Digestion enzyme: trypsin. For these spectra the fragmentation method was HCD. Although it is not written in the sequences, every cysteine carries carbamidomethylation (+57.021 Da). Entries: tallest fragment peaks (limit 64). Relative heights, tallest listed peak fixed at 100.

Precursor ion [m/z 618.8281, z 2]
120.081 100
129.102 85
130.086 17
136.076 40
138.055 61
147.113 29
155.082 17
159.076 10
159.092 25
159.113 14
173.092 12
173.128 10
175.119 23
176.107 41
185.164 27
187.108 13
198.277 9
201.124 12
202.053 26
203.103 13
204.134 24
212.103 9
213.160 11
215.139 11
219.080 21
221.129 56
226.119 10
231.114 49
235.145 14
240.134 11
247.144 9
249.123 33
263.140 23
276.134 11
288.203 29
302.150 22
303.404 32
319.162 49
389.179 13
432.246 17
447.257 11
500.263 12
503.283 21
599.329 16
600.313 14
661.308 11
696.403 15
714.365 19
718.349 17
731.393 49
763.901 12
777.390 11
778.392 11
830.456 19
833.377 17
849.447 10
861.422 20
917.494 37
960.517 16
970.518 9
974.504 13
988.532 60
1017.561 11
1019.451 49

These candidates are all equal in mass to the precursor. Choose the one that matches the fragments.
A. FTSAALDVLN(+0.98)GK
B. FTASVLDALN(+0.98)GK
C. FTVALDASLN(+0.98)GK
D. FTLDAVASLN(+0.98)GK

(B)

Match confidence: almost certain, 99%
Fragment ions:
ion	m/z
y1	147.11
y2	204.13
y3	319.16
y4	432.25
y5	503.28
y7	731.39
y8	830.46
y9	917.49
y10	988.53
b2	249.12
y1-H2O	129.10
y1-NH3	130.09
y2-NH3	187.11
y7-NH3	714.37
y10-H2O	970.52
b2-H2O	231.11
b3-H2O	302.15
b4-H2O	389.18
a2	221.13
internal-TA-H2O	155.08
internal-AS	159.08
internal-TA	173.09
internal-VL-CO	185.16
internal-VL	213.16
F immonium	120.08